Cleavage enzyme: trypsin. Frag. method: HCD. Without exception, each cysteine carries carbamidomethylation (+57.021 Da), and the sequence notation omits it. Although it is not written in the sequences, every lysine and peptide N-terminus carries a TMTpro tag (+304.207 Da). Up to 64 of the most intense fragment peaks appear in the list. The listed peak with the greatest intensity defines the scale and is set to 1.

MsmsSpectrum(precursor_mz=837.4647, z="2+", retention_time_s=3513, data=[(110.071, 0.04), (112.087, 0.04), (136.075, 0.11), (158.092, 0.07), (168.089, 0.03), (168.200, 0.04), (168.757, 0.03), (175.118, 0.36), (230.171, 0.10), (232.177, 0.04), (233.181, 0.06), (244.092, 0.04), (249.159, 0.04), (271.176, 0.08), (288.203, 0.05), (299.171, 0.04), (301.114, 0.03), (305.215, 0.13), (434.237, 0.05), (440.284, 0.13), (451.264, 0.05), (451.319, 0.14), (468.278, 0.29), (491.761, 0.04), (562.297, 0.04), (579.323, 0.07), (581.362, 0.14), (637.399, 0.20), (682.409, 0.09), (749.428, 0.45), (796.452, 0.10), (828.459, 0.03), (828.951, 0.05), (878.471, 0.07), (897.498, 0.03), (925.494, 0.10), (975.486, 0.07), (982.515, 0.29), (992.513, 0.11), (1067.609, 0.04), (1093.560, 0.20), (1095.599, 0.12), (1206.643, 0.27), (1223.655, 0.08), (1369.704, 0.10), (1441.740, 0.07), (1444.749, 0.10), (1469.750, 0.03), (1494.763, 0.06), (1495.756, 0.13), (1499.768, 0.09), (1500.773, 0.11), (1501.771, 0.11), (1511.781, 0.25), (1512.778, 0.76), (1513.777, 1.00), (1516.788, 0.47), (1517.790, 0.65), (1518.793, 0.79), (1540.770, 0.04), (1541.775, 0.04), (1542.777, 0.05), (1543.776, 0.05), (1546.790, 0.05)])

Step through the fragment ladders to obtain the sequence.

From precursor m/z 837.4647 and charge 2+, the neutral mass comes to 1672.915 Da.

Stepping through the y ions from the C-terminus, beginning from water plus a proton (19.018):
y1 175.118: +156.100 = R
y2 288.203: +113.085 = L/I
y3 451.264: +163.061 = Y
y4 579.323: +128.059 = Q
y6 749.428: +170.105 = tentatively A + V, or G + L/I, order unknown
y7 878.471: +129.043 = E
y8 992.513: +114.042 = N
y9 1093.560: +101.047 = T
y10 1206.643: +113.083 = L/I
Interval from the last y ion to the full peptide (MH+): 467.28 = Y with the terminal +304.21

b-ion series, N-terminus onward, starting at 1.007 (a proton):
b1 468.278: +467.271 = Y with the terminal +304.21
b2 581.362: +113.084 = L/I
b3 682.409: +101.047 = T
b4 796.452: +114.043 = N
b5 925.494: +129.042 = E
b6 982.515: +57.021 = G
b7 1095.599: +113.084 = L/I
b8 1223.655: +128.056 = Q
How far from the last b ion to MH+ minus water? 432.26 = a gap that this step does not resolve

Peptide matched to the spectrum: YLTNEGIQYLR, computed mass 1672.911 Da. Telling L from I takes more than these masses.

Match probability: 0.99
Interpreted peaks: y6 = 749.428 | y1 = 175.118 | b1 = 468.278 | b6 = 982.515 | y10 = 1206.643 | y9 = 1093.560 | b2 = 581.362 | a1 = 440.284 | cleaved tag = 305.215 | b7 = 1095.599 | immonium Y = 136.075 | y8 = 992.513 | b9-NH3 = 1369.704 | b5 = 925.494 | b4 = 796.452 | b3 = 682.409 | y2-NH3 = 271.176 | b8 = 1223.655 | y4 = 579.323 | y1-NH3 = 158.092 | y7 = 878.471 | y8-NH3 = 975.486 | y3 = 451.264 | y3-NH3 = 434.237 | y2 = 288.203 | precursor-NH3 2+ = 828.951 | a7 = 1067.609 | y4-NH3 = 562.297 | immonium R-NH3 = 112.087 | internal GIQ = 299.171 | internal NEG = 301.114 | precursor-H2O 2+ = 828.459 | a5 = 897.498